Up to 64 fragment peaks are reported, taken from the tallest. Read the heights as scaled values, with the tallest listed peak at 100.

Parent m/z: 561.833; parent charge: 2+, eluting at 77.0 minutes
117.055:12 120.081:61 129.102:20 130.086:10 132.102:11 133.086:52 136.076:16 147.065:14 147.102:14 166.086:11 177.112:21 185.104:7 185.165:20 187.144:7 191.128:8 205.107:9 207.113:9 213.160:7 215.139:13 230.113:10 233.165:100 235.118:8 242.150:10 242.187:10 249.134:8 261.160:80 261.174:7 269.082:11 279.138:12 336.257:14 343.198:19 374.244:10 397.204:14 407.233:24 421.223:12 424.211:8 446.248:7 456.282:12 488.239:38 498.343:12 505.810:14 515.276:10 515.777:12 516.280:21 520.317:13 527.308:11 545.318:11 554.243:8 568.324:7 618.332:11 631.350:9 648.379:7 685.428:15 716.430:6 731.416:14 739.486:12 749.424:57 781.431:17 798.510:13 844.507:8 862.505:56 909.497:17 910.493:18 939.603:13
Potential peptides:
1. FLITQLKM[Oxidation]L (confidence 99%)
Mods: oxidation on M8; Elemental formula: C53H91N11O13S; Intensity explained: 50%; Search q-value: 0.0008; From protein: ATP synthase F(0) complex subunit 8 (MT-ATP8, P03928); Protein positions: 21-29; Protein's organism: Homo sapiens; Residues the ladder does not order: F1-L2
Fragment assignments:
ion	m/z
y1	132.102
y2	279.138
y3	407.233
y4	520.317
y5	648.379
y6	749.424
y7	862.505
b2	261.160
b3	374.244
b6	716.430
y2-64	215.139
y5-17	631.350
y6-64	685.428
y6-18	731.416
y7-64	798.510
a2	233.165
int(TQ)	230.113
int(QL)	242.150
int(LK)	242.187
int(ITQ)	343.198
int(LITQ)	456.282
immonium F	120.081

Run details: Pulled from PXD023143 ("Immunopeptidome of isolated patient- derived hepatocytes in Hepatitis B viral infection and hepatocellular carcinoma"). Sampled organism(s): Homo sapiens. The sample: extract: HLA-I bound peptides (immunoprecipitation). The peptides were measured without protease digestion. Acquired on Orbitrap Fusion Lumos with HCD.